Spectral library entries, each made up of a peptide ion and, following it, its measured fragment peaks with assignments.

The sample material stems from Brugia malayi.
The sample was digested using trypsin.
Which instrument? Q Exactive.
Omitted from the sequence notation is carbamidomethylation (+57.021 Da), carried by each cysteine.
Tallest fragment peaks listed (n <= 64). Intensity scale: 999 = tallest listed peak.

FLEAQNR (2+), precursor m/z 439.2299
101.071 [53] <imm Q>
102.055 [20] <imm E>
103.054 [40]
112.087 [30] <imm R-NH3>
113.071 [11]
115.087 [12]
116.071 [13]
120.081 [999] <imm F>
129.102 [15]
155.081 [32]
158.092 [45] <y1-NH3+>
173.092 [22]
175.119 [78] <y1+>
181.060 [11]
183.076 [37]
200.103 [29] <internal AQ>
213.087 [10]
215.139 [29] <internal LE-CO>
226.082 [14]
233.164 [293] <a2+>
238.082 [13]
243.133 [27] <internal LE>
255.108 [26]
261.159 [69] <b2+>
272.135 [54] <y2-NH3+>
289.161 [29] <y2+>
311.134 [21] <internal EAQ-H2O>
329.145 [11] <internal EAQ>
366.140 [28]
382.183 [11]
383.167 [17]
400.193 [25] <y3-NH3+>
417.219 [35] <y3+>
471.229 [15] <y4-NH3+>
488.256 [168] <y4+>
599.288 [42] <y5-H2O+>
600.271 [21] <y5-NH3+>
617.299 [424] <y5+>
730.383 [81] <y6+>
Probability: 0.99

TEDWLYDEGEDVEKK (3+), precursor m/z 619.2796
100.076 [104]
101.071 [151]
102.055 [328] <imm E>
110.071 [389]
113.071 [103]
120.081 [197]
125.071 [89]
129.102 [934] <y1-H2O+>
130.065 [142]
130.086 [127] <y1-NH3+>
132.081 [155]
133.043 [291]
136.075 [999] <imm Y>
140.070 [288]
143.045 [99]
143.081 [93]
147.112 [210] <y1+>
159.076 [168]
159.091 [470] <imm W>
168.065 [161]
171.076 [200]
172.042 [109]
175.118 [127]
185.092 [125]
187.071 [120]
187.086 [115]
187.144 [101]
189.069 [227]
200.138 [134]
203.102 [878] <a2+>
217.081 [116]
228.134 [96]
231.097 [444] <b2+>
234.090 [304]
240.133 [181]
245.076 [170]
249.159 [243]
255.145 [147]
262.085 [129]
272.171 [325]
274.118 [392]
275.207 [187] <y2+>
279.096 [93]
284.102 [112]
302.097 [122] <internal DEG>
302.113 [320]
346.123 [247] <b3+>
415.197 [90] <internal DWL>
471.302 [226]
600.345 [391]
606.272 [139] <y10++>
662.817 [113] <y11++>
699.412 [176]
739.016 [142]
755.855 [149] <y12++>
791.338 [112]
796.426 [112]
804.411 [142] <y7+>
813.366 [320] <y13++>
813.453 [304]
813.868 [395] <y13++ isotope>
926.539 [96]
1048.477 [162] <y9+>
1211.540 [197] <y10+>
Probability: 0.99

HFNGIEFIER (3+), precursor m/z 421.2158
102.055 [320] <imm E>
103.054 [34]
110.071 [999] <imm H>
112.087 [33] <imm R-NH3>
115.086 [35]
116.070 [104]
120.080 [830] <imm F>
129.102 [42]
130.049 [36]
130.086 [32]
130.097 [25]
138.066 [27]
149.023 [56]
154.061 [28]
158.092 [76] <y1-NH3+>
172.071 [38] <internal NG>
175.118 [424] <y1+>
178.133 [24]
209.126 [27] <y3++>
212.118 [77]
215.138 [38] <internal IE-CO>
227.101 [23]
231.112 [69]
233.164 [115] <internal FI-CO>
243.133 [38] <internal IE>
249.122 [106] <internal EF-CO>
252.097 [32]
257.138 [211] <a2+>
261.159 [39] <internal FI>
262.141 [26]
262.633 [33]
269.124 [108]
271.146 [60]
271.638 [24]
277.117 [44] <internal EF>
282.659 [44] <y4++>
284.149 [51]
285.133 [280] <b2+>
286.151 [31] <y2-H2O+>
287.133 [88] <y2-NH3+>
304.160 [331] <y2+>
319.138 [47] <internal FNG>
336.145 [37]
338.160 [26]
381.165 [138] <b3-H2O+>
382.148 [71] <b3-NH3+>
399.176 [47] <b3+>
400.160 [40]
400.216 [26] <y3-NH3+>
417.244 [362] <y3+>
428.202 [29] <a4+>
438.187 [28] <b4-H2O+>
456.197 [579] <b4+>
457.180 [89]
524.259 [26]
541.287 [62] <a5+>
542.270 [35]
564.312 [536] <y4+>
569.281 [182] <b5+>
570.267 [84]
675.343 [178] <y5-H2O+>
693.354 [389] <y5+>
698.322 [88] <b6+>
699.307 [61]
Probability: 0.99